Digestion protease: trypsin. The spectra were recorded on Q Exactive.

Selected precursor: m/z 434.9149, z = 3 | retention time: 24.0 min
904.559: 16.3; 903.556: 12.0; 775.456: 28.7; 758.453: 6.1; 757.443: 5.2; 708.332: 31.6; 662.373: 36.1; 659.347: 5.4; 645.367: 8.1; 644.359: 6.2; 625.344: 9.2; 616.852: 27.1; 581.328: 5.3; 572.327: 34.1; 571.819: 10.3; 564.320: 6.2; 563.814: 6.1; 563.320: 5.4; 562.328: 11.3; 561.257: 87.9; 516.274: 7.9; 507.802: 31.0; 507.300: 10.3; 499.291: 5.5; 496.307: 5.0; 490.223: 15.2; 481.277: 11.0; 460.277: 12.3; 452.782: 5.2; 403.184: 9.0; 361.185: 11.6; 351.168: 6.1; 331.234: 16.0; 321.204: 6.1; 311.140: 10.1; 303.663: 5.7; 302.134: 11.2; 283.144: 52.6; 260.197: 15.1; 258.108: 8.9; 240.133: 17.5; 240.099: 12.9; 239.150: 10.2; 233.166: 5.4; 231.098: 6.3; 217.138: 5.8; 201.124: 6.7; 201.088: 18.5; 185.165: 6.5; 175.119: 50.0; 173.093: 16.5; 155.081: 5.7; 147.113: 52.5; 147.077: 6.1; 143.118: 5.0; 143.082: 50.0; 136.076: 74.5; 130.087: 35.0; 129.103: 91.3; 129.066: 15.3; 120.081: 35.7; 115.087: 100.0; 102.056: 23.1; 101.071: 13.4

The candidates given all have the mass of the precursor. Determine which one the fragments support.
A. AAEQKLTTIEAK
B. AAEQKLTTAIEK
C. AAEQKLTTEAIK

It is C, AAEQKLTTEAIK. The matched b and y ions number 6 for A, 6 for B and 8 for C.

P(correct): 99%
Assignments: 115.087 [a2], 129.103 [y1-H2O], 147.113 [y1], 143.082 [b2], 662.373 [y6], 130.087 [y1-NH3], 775.456 [y7], 102.056 [imm. E], 331.234 [y3], 260.197 [y2], 101.071 [imm. Q], 460.277 [y4], 903.556 [y8], 302.134 [int(TEA)], 507.300 [y9-H2O++], 571.819 [y10-H2O++], 403.184 [int(TTEA)], 644.359 [y6-H2O], 499.291 [int(EQKL)], 757.443 [y7-H2O]